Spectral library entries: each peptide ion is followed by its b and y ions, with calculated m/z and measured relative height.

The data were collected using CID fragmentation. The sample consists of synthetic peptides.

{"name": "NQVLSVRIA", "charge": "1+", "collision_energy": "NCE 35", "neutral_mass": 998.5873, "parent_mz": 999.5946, "MZ": [342.177, 359.240, 455.261, 458.309, 542.293, 545.341, 641.362, 658.425, 757.493, 797.463, 885.552, 910.547], "abundance": [220, 30, 70, 40, 40, 40, 60, 70, 70, 1000, 60, 440], "ion": ["b3", "y3", "b4", "y4", "b5", "y5", "b6", "y6", "y7", "b7", "y8", "b8"]}

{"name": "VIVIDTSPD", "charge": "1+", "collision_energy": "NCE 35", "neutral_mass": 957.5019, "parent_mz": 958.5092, "MZ": [312.228, 318.130, 425.312, 534.204, 540.339, 641.387, 647.288, 728.419, 746.357, 825.472], "abundance": [40, 10, 20, 20, 70, 200, 140, 1000, 40, 280], "ion": ["b3", "y3", "b4", "y5", "b5", "b6", "y6", "b7", "y7", "b8"]}

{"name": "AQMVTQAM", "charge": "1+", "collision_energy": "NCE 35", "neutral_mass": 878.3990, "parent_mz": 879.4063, "MZ": [331.143, 349.154, 430.212, 450.202, 531.260, 549.270, 659.318, 680.311, 730.355], "abundance": [70, 30, 140, 130, 210, 50, 450, 120, 1000], "ion": ["b3", "y3", "b4", "y4", "b5", "y5", "b6", "y6", "b7"]}

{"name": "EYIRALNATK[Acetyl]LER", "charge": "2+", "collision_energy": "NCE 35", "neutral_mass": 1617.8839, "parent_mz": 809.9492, "MZ": [293.113, 304.162, 380.222, 406.197, 417.246, 430.735, 437.243, 466.253, 493.785, 516.777, 529.304, 562.298, 587.351, 601.830, 607.354, 633.336, 658.372, 688.399, 722.893, 745.428, 746.420, 759.436, 860.462, 873.479, 931.500, 986.563, 1032.547, 1057.600, 1202.653, 1213.701, 1315.737, 1326.785, 1444.779], "abundance": [10, 10, 10, 20, 30, 20, 10, 10, 10, 40, 60, 200, 60, 50, 70, 50, 50, 120, 10, 1000, 140, 190, 70, 320, 100, 240, 50, 530, 180, 10, 90, 10, 380], "ion": ["b2", "y2", "y6++", "b3", "y3", "b7++", "y7++", "b8++", "y8++", "b9++", "y9++", "b4", "y4", "b10++", "y10++", "b5", "b11++", "y5", "b12++", "y12++", "b6", "y6", "b7", "y7", "b8", "y8", "b9", "y9", "b10", "y10", "b11", "y11", "b12"]}

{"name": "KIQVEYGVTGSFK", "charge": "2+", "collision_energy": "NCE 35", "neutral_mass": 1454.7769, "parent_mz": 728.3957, "MZ": [242.186, 294.181, 370.245, 381.213, 429.721, 438.235, 459.258, 469.313, 494.243, 509.782, 539.282, 543.777, 581.809, 598.356, 607.806, 638.351, 655.343, 664.348, 695.372, 761.419, 818.441, 858.436, 917.509, 987.478, 1018.557, 1075.578, 1086.547, 1162.610, 1214.605, 1309.679, 1327.689], "abundance": [82, 49, 49, 33, 16, 82, 33, 1000, 16, 33, 197, 16, 66, 361, 246, 66, 66, 98, 475, 82, 49, 426, 131, 492, 49, 33, 443, 82, 541, 131, 262], "ion": ["b2", "y2", "b3", "y3", "y8++", "y4", "b8++", "b4", "y9++", "b9++", "y5", "y10++", "b11++", "b5", "y11++", "y6", "b12++", "y12++", "y7", "b6", "b7", "y8", "b8", "y9", "b9", "b10", "y10", "b11", "y11", "b12", "y12"]}

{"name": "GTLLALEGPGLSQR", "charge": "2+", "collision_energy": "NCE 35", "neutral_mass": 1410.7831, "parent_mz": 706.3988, "MZ": [272.160, 303.178, 357.698, 385.245, 390.210, 456.282, 503.294, 560.315, 569.366, 570.822, 627.364, 657.368, 698.408, 714.389, 755.430, 843.432, 909.504, 956.516, 1022.588, 1027.553, 1109.620, 1140.637, 1237.679], "abundance": [10, 30, 20, 30, 300, 90, 60, 20, 120, 70, 30, 550, 100, 1000, 220, 440, 30, 290, 220, 180, 50, 20, 30], "ion": ["b3", "y2", "y7++", "b4", "y3", "b5", "y4", "y5", "b6", "y11++", "y12++", "y6", "b7", "y7", "b8", "y8", "b10", "y9", "b11", "y10", "b12", "y11", "b13"]}

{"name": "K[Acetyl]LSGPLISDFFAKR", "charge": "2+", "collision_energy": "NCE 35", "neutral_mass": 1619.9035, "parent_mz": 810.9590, "MZ": [284.197, 303.214, 371.229, 374.251, 428.250, 492.269, 521.319, 525.303, 550.803, 597.338, 625.848, 638.387, 668.388, 669.364, 723.903, 725.906, 751.471, 783.415, 838.503, 870.447, 953.530, 983.531, 1096.615, 1100.599, 1193.668, 1247.667, 1250.689, 1318.704, 1337.721, 1446.799, 1450.805], "abundance": [110, 20, 130, 50, 30, 10, 80, 20, 10, 90, 200, 80, 500, 920, 50, 120, 190, 150, 20, 1000, 180, 310, 50, 20, 480, 30, 390, 30, 720, 60, 30], "ion": ["b2", "y2", "b3", "y3", "b4", "y8++", "y4", "b5", "b10++", "y10++", "y11++", "b6", "y5", "y12++", "b13++", "y13++", "b7", "y6", "b8", "y7", "b9", "y8", "y9", "b10", "y10", "b11", "y11", "b12", "y12", "b13", "y13"]}

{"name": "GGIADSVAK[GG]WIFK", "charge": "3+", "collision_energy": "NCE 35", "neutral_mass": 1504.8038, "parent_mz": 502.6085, "MZ": [228.134, 294.181, 299.171, 407.265, 418.245, 453.763, 457.241, 546.814, 593.345, 600.299, 604.327, 639.846, 696.388, 835.482, 906.520], "abundance": [50, 40, 20, 20, 30, 30, 10, 30, 50, 10, 120, 1000, 80, 10, 20], "ion": ["b3", "y2", "b4", "y3", "y5++", "y6++", "b9++", "y8++", "y4", "b7", "y9++", "y10++", "y11++", "y5", "y6"]}

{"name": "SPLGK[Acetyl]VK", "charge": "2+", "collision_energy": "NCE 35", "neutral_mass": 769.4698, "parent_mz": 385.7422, "MZ": [147.113, 185.092, 246.181, 293.700, 298.176, 342.226, 355.198, 416.287, 473.308, 525.303, 586.392, 624.372, 683.445], "abundance": [50, 270, 40, 370, 300, 880, 40, 90, 1000, 40, 890, 90, 30], "ion": ["y1", "b2", "y2", "y5++", "b3", "y6++", "b4", "y3", "y4", "b5", "y5", "b6", "y6"]}

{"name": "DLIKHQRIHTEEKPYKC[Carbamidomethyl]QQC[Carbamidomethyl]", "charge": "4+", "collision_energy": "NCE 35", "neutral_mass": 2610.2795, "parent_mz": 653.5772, "MZ": [229.118, 342.202, 446.262, 457.921, 492.207, 500.935, 502.804, 536.570, 543.634, 556.255, 571.333, 574.264, 575.985, 595.196, 607.356, 620.776, 621.857, 626.298, 630.339, 668.984, 673.037, 686.378, 714.670, 723.291, 726.381, 735.821, 750.900, 795.063, 804.351, 814.947, 886.355, 891.516, 945.005, 983.407, 1004.600, 1009.053], "abundance": [64, 64, 43, 21, 468, 43, 43, 85, 128, 106, 192, 21, 85, 43, 43, 213, 298, 64, 128, 43, 106, 277, 1000, 85, 64, 149, 447, 319, 64, 532, 64, 43, 43, 362, 21, 43], "ion": ["b2", "b3", "b7++", "b11+++", "y7++", "b12+++", "b8++", "y12+++", "b13+++", "y8++", "b9++", "y13+++", "b14+++", "y4", "b5", "y9++", "b10++", "y14+++", "b15+++", "y15+++", "b16+++", "b11++", "y16+++", "y5", "b17+++", "y11++", "b12++", "y18+++", "y12++", "b13++", "y6", "b7", "b15++", "y7", "b8", "b16++"]}

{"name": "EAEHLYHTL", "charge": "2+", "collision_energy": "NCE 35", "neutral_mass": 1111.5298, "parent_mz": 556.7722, "MZ": [233.150, 370.208, 392.211, 440.701, 456.732, 467.188, 491.225, 492.251, 533.272, 580.273, 646.356, 743.336, 783.415, 880.395], "abundance": [214, 143, 71, 286, 143, 71, 1000, 71, 214, 143, 143, 143, 143, 214], "ion": ["y2", "y3", "y6++", "b7++", "y7++", "b4", "b8++", "y8++", "y4", "b5", "y5", "b6", "y6", "b7"]}